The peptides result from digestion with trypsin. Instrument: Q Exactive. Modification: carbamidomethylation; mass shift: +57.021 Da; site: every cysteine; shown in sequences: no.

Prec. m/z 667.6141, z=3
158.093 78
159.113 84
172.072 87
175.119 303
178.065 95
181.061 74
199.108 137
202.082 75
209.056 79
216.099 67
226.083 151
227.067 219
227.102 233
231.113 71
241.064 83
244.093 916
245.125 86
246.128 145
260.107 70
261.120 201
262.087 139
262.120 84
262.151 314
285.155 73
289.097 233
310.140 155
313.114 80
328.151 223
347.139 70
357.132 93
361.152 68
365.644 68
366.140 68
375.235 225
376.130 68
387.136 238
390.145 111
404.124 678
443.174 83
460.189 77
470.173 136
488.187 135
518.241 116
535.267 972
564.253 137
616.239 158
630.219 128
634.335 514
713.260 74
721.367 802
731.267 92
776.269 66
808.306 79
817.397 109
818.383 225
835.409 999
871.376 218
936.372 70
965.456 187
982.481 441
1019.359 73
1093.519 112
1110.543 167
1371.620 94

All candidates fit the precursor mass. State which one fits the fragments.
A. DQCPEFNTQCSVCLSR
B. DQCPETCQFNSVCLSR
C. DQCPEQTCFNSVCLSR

The peptide is DQCPETCQFNSVCLSR (B). The b and y ions that match come to 10 for A, 15 for B and 13 for C.

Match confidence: very high, 99%
Matched peaks:
- y1 +R, 175.12
- y2 +S, 262.15
- y3 +L, 375.24
- y4 +C, 535.27
- y5 +V, 634.34
- y6 +S, 721.37
- y7 +N, 835.41
- y8 +F, 982.48
- y9 +Q, 1110.54
- y11 +TC, 1371.62
- b2 +DQ, 244.09
- b3 +C, 404.12
- b5 +PE, 630.22
- b6 +T, 731.27
- b8 +CQ, 1019.36
- y1-NH3, 158.09
- y2-NH3, 245.13
- y4-NH3, 518.24
- y7-H2O, 817.40
- y7-NH3, 818.38
- y8-NH3, 965.46
- y9-NH3, 1093.52
- b2-H2O, 226.08
- b2-NH3, 227.07
- b6-H2O, 713.26
- a2, 216.10
- a3, 376.13
- internal PE-CO, 199.11
- internal NS, 202.08
- internal PE, 227.10
- internal VC, 260.11
- internal TC, 262.09
- internal FN, 262.12
- internal QC, 289.10
- internal PET-H2O, 310.14
- internal PET, 328.15
- internal SVC, 347.14
- internal CLS, 361.15
- internal CPE, 387.14
- internal TCQ, 390.15
- internal PETCQ, 616.24